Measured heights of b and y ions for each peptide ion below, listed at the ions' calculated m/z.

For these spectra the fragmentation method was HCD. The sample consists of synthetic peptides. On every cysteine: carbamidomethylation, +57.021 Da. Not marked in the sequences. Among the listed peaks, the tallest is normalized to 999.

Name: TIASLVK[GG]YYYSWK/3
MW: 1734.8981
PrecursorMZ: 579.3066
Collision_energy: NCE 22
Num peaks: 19
147.11 20 y1
215.14 220 b2
286.18 20 b3
333.19 10 y2
373.21 10 b4
414.25 30 b7²⁺
420.22 40 y3
576.28 80 y7²⁺
583.29 80 y4
585.36 20 b6
625.81 60 y8²⁺
682.36 50 y9²⁺
725.87 90 y10²⁺
746.35 80 y5
761.39 999 y11²⁺
817.93 30 y12²⁺
827.50 10 b7
909.41 120 y6
1151.55 60 y7

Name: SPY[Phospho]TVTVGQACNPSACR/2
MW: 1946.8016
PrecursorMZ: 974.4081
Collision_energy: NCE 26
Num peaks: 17
175.12 30 y1
335.15 50 y2
406.19 30 y3
529.17 100 b4
590.27 210 y5
628.24 220 b5
704.31 90 y6
729.29 110 b6
828.35 120 b7
864.35 80 y7
930.89 30 y16²⁺
935.38 180 y8
1013.43 30 b9
1063.44 120 y9
1120.46 999 y10
1219.53 200 y11
1320.58 350 y12

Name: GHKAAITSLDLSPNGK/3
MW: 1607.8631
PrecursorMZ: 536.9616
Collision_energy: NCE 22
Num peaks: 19
340.20 105 b7²⁺
383.71 210 b8²⁺
415.23 263 y4
422.23 158 y8²⁺
440.26 579 b9²⁺
465.75 105 y9²⁺
497.77 736 b10²⁺
502.26 631 y5
516.27 158 y10²⁺
554.31 421 b11²⁺
578.34 158 b6
597.83 210 b12²⁺
615.35 473 y6
679.39 105 b7
707.90 53 y14²⁺
730.37 999 y7
766.42 105 b8
843.46 158 y8
930.49 158 y9

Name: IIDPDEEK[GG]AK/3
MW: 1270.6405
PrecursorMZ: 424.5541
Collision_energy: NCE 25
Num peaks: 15
147.11 150 y1
218.15 170 y2
227.18 180 b2
342.20 200 b3
417.20 50 y6²⁺
460.29 330 y3
465.73 999 y7²⁺
523.24 529 y8²⁺
554.28 130 b5
579.79 130 y9²⁺
589.33 270 y4
683.32 70 b6
718.37 200 y5
833.40 260 y6
930.45 140 y7

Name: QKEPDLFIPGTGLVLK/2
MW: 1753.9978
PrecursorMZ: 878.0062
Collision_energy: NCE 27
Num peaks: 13
147.11 230 y1
257.16 140 b2
260.20 110 y2
386.20 470 b3
685.41 60 y13²⁺
784.49 999 y8
858.44 60 b7
897.58 210 y9
971.52 130 b8
1044.65 230 y10
1157.73 90 y11
1369.81 689 y13
1498.85 200 y14

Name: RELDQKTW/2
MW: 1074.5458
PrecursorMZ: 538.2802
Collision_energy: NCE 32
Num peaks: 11
205.10 340 y1
286.15 50 b2
306.14 569 y2
399.24 80 b3
434.24 30 y3
436.24 829 b7²⁺
514.26 889 b4
562.30 40 y4
642.32 450 b5
770.42 999 b6
871.46 110 b7

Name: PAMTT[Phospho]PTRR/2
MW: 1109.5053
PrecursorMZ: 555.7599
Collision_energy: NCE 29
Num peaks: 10
169.10 589 b2
175.12 519 y1
300.14 200 b3
406.19 160 y6²⁺
471.71 340 y7²⁺
529.32 999 y4
710.33 100 y5
811.38 270 y6
942.42 160 y7
1013.46 120 y8

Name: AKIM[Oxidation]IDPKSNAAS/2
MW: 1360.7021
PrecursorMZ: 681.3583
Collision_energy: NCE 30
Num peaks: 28
106.05 20 y1
177.09 70 y2
200.14 440 b2
248.12 10 y3
313.22 230 b3
362.17 20 y4
449.20 20 y5
460.26 150 b4
500.78 20 b9²⁺
525.25 10 y10²⁺
557.80 70 b10²⁺
573.34 200 b5
577.29 20 y6
581.79 70 y11²⁺
593.32 160 b11²⁺
628.84 290 b12²⁺
645.84 110 y12²⁺
674.35 999 y7
688.37 809 b6
785.42 20 b7
789.37 150 y8
902.46 140 y9
913.52 60 b8
1000.55 30 b9
1049.49 190 y10
1114.59 20 b10
1162.58 150 y11
1185.63 30 b11

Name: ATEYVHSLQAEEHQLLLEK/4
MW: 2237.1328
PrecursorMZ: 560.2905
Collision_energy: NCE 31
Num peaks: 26
147.11 849 y1
173.09 874 b2
276.16 350 y2
294.18 50 y7³⁺
389.24 300 y3
440.77 262 y7²⁺
502.32 212 y4
505.29 150 y8²⁺
558.97 787 y14³⁺
569.81 75 y9²⁺
591.99 300 y15³⁺
605.33 237 y10²⁺
615.41 212 y5
646.34 537 y16³⁺
669.36 200 y11²⁺
689.36 999 y17³⁺
723.04 512 y18³⁺
725.90 312 y12²⁺
769.41 762 y13²⁺
837.94 799 y14²⁺
880.53 162 y7
887.48 162 y15²⁺
969.01 62 y16²⁺
1009.57 125 y8
1138.61 75 y9
1209.65 112 y10

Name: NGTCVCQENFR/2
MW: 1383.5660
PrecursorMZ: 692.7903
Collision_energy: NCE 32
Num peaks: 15
172.07 110 b2
175.12 120 y1
273.12 90 b3
322.19 80 y2
427.18 40 y6²⁺
433.15 40 b4
436.23 150 y3
556.73 40 y8²⁺
565.27 170 y4
693.33 310 y5
853.36 999 y6
952.43 450 y7
1112.46 460 y8
1213.51 60 y9
1270.53 20 y10

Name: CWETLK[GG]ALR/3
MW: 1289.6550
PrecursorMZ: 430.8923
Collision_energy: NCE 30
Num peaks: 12
175.12 280 y1
288.20 280 y2
301.19 120 y4²⁺
347.12 260 b2
357.73 60 y5²⁺
359.24 999 y3
476.16 190 b3
577.21 200 b4
601.38 330 y4
690.29 50 b5
714.46 40 y5
815.51 50 y6

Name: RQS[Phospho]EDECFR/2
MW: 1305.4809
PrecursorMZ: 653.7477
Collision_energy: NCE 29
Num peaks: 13
175.12 310 y1
285.17 519 b2
322.19 110 y2
482.22 410 y3
581.21 80 b4
611.26 999 y4
696.23 410 b5
726.29 250 y5
825.28 160 b6
855.33 629 y6
985.31 130 b7
1022.33 170 y7
1132.38 150 b8

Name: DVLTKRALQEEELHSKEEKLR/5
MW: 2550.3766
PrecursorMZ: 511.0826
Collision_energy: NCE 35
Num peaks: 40
175.12 659 y1
208.65 53 y3²⁺
215.10 999 b2
273.17 181 y4²⁺
288.20 383 y2
328.19 85 b3
337.70 21 y5²⁺
342.86 446 y8³⁺
357.22 11 b6²⁺
380.56 372 y9³⁺
392.74 11 b7²⁺
401.74 128 y6²⁺
416.30 276 y3
423.57 32 y10³⁺
429.23 42 b4
445.26 659 y7²⁺
466.58 32 y11³⁺
509.60 21 y12³⁺
513.79 829 y8²⁺
545.34 244 y4
554.97 32 b14³⁺
570.33 351 y9²⁺
577.83 74 b10²⁺
626.67 21 b16³⁺
634.85 181 y10²⁺
642.35 74 b11²⁺
665.69 106 y16³⁺
669.69 21 b17³⁺
674.38 340 y5
699.37 181 y11²⁺
706.87 96 b12²⁺
708.39 361 y17³⁺
742.07 563 y18³⁺
755.40 85 b19³⁺
763.89 234 y12²⁺
802.48 149 y6
827.92 42 y13²⁺
831.94 32 b14²⁺
889.51 276 y7
1026.57 64 y8

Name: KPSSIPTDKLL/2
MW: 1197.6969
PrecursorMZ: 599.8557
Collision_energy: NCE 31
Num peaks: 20
132.10 81 y1
226.15 283 b2
245.19 333 y2
313.19 30 b3
373.28 91 y3
400.22 50 b4
477.77 161 b9²⁺
488.31 40 y4
513.30 999 b5
534.31 989 b10²⁺
535.81 101 y10²⁺
610.36 61 b6
686.41 626 y6
711.40 242 b7
799.49 50 y7
826.43 908 b8
886.52 40 y8
954.53 585 b9
973.56 141 y9
1070.61 293 y10